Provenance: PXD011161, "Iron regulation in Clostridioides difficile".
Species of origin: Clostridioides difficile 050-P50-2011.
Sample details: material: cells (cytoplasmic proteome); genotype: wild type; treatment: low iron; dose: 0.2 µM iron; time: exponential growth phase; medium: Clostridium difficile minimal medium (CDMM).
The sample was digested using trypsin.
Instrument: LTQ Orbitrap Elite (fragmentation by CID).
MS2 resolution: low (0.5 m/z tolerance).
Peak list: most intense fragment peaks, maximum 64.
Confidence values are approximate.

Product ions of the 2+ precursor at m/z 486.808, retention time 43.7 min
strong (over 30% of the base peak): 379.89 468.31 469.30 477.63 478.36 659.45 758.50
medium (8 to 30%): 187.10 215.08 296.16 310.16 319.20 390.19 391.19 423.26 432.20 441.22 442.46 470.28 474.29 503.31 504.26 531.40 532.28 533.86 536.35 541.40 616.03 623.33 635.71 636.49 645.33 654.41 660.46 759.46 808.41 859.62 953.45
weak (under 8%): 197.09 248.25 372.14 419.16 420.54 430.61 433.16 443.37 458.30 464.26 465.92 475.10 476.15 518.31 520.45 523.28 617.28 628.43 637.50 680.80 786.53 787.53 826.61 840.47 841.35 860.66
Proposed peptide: LTVQVLATK
Reliability: confident
Modified residues: none
Calculated mass: 971.6015 Da
Bond coverage: 8 of 8
Taxon: Clostridioides difficile
Precursor neutral mass: 971.601 Da
Order taken from the database: none
Labelled peaks:
187.10  a(2)
197.09  b(2)-H2O
215.08  b(2)
248.25  y(2)
296.16  b(3)-H2O
319.20  y(3)
379.89  y(7)++
432.20  y(4)
433.16  y(4) iso1
477.63  precursor-H2O++
523.28  b(5)-H2O
531.40  y(5)
541.40  b(5)
636.49  b(6)-H2O
654.41  b(6)
659.45  y(6)
660.46  y(6) iso1
758.50  y(7)
759.46  y(7) iso1
826.61  b(8)
859.62  y(8)
860.66  y(8) iso1